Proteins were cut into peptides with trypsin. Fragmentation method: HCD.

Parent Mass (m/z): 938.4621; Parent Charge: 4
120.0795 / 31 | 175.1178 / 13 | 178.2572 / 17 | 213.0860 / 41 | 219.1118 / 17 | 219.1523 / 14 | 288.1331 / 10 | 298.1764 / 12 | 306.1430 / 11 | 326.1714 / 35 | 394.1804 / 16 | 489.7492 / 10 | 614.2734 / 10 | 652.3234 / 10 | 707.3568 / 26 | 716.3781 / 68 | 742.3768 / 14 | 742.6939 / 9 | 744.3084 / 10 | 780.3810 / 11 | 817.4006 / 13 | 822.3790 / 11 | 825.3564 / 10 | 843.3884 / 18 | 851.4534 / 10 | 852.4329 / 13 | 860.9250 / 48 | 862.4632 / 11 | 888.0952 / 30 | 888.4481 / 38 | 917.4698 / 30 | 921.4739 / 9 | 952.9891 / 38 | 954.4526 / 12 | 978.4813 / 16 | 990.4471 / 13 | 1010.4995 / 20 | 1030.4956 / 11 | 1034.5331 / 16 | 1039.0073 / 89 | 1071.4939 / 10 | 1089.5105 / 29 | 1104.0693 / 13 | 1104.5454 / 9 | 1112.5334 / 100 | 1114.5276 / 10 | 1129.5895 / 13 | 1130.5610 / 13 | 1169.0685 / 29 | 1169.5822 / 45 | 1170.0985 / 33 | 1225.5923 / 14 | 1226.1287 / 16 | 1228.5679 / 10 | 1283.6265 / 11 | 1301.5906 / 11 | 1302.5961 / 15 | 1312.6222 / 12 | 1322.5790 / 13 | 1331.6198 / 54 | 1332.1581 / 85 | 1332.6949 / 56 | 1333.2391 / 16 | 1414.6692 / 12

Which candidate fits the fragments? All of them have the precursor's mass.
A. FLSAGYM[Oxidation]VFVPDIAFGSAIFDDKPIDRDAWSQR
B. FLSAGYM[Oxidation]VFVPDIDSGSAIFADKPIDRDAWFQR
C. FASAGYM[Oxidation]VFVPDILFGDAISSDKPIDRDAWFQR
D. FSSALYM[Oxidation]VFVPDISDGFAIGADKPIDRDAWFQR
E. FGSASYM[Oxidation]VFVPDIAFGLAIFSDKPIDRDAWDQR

Option C: FASAGYM[Oxidation]VFVPDILFGDAISSDKPIDRDAWFQR.

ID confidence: secure
Peaks accounted for:
1112.5334 y19 2+
1039.0073 y18 2+
716.3781 y11 2+
860.9250 y14 2+
213.0860 internal PD
952.9891 y16 2+
326.1714 internal PDI
120.0795 immonium F
917.4698 y15 2+
1089.5105 b10
1169.0685 y20 2+
707.3568 y5
1010.4995 y17 2+
219.1118 b2
978.4813 y7
394.1804 internal M[Oxidation]VF
1302.5961 b12 isotope
817.4006 y13 2+
990.4471 b9
175.1178 y1
1414.6692 b13
1030.4956 y18-NH3 2+
306.1430 b3
1301.5906 b12
822.3790 y6
825.3564 b8-H2O
288.1331 b3-H2O
1071.4939 b10-H2O
744.3084 b7
652.3234 y10 2+
489.7492 y7 2+